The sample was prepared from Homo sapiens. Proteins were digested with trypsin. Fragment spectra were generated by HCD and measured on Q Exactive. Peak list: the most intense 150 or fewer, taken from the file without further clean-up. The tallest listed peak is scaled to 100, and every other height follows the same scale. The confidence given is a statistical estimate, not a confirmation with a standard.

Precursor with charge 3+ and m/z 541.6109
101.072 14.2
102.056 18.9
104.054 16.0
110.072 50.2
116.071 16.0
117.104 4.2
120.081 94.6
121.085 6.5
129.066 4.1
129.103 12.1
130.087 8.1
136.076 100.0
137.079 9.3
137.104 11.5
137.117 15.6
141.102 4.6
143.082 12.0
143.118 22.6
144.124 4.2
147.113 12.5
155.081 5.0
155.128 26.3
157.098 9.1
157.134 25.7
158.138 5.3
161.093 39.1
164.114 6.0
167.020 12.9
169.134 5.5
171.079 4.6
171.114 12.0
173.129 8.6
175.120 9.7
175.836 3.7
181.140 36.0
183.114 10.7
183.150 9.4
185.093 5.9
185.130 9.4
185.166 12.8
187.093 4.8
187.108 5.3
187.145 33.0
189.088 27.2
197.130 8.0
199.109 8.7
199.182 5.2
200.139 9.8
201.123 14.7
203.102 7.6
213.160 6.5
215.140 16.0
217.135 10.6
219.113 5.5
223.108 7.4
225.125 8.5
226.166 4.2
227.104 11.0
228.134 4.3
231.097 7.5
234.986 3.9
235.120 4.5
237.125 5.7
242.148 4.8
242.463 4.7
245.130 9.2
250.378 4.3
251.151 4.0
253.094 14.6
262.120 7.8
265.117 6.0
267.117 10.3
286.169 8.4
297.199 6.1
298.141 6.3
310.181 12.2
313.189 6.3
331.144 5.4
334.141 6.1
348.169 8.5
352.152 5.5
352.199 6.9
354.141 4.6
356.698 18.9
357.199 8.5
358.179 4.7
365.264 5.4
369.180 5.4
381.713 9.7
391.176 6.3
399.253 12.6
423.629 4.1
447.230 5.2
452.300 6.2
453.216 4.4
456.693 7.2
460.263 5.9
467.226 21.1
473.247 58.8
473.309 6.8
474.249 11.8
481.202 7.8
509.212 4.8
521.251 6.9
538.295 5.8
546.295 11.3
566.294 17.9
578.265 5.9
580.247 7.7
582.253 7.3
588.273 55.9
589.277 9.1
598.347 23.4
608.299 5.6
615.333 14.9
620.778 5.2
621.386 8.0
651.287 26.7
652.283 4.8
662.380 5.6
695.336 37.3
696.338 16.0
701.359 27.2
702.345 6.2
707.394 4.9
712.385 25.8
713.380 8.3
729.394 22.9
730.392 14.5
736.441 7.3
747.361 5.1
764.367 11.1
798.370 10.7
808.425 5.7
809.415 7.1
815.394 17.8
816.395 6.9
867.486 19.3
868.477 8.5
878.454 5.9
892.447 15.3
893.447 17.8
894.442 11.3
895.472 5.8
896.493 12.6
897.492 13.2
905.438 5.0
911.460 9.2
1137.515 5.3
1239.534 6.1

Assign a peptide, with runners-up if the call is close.
LTHDVELNLDYER[+6.0201] (0.99)

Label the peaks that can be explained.
ion	m/z
imm(E)	102.056
imm(H)	110.072
imm(Y)	136.076
imm(Y) 13C	137.079
y1-NH3	164.114
y1	181.140
a2	187.145
b2-H2O	197.130
b2	215.140
y3^2	237.125
y2	310.181
b6^2	348.169
b3	352.199
int(THD)	354.141
b8-NH3^2	453.216
b4	467.226
y3	473.247
y3 13C	474.249
int(HDVE)	481.202
a5	538.295
b5	566.294
y4	588.273
y4 13C	589.277
b6	695.336
b6 13C	696.338
y5	701.359
y6-NH3	798.370
b7	808.425
y6	815.394
y6 13C	816.395
b8-NH3	905.438
y7-NH3	911.460

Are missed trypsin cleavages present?
Count: 0.

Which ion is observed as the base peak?
You are looking at imm(Y) at m/z 136.076, which corresponds to the immonium ion of tyrosine.

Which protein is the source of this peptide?
Transferrin receptor protein 1 (TFRC, P02786), residues 601 to 613.